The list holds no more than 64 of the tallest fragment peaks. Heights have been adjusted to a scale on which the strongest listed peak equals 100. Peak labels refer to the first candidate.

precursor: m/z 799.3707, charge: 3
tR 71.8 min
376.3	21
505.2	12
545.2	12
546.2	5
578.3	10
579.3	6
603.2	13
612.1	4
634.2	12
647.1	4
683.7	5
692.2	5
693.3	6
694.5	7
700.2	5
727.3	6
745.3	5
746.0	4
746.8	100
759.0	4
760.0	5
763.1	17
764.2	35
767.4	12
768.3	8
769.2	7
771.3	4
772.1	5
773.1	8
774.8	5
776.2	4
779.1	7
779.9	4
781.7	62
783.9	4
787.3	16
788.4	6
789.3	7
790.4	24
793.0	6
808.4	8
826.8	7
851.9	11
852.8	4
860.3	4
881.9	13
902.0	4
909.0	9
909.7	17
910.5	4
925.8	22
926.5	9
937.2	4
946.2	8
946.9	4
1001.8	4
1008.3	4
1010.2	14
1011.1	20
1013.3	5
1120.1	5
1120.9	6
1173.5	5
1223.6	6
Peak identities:
ion	m/z
y1	376.3
y2	505.2
b10-H2O^2+	603.2
b10^2+	612.1
y3	634.2
b11^2+	692.2
y4-H2O	745.3
y11^2+	759.0
y4	763.1
b13-H2O^2+	808.4
b14^2+	881.9
b7	1008.3
b16^2+	1011.1
y6	1013.3
y7	1173.5
b10	1223.6
Likeliest peptide: [+229.1629]-TAFN[+0.9840]TDQGSAC[+57.0215]SYEEEK[+229.1629] (prob. 80%); [+229.1629]-TAFNTDQ[+0.9840]GSAC[+57.0215]SYEEEK[+229.1629] (prob. 15%)

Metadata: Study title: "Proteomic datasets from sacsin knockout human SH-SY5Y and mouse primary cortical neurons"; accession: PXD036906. Sample: Mus musculus. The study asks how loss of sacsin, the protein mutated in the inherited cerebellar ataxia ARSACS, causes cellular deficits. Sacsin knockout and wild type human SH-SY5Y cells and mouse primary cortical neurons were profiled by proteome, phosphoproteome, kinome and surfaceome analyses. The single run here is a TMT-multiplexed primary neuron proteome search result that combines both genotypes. The proteins underwent trypsin digestion. Which fragmentation method? CID. Low-resolution MS/MS; allow 0.5 m/z on fragment masses.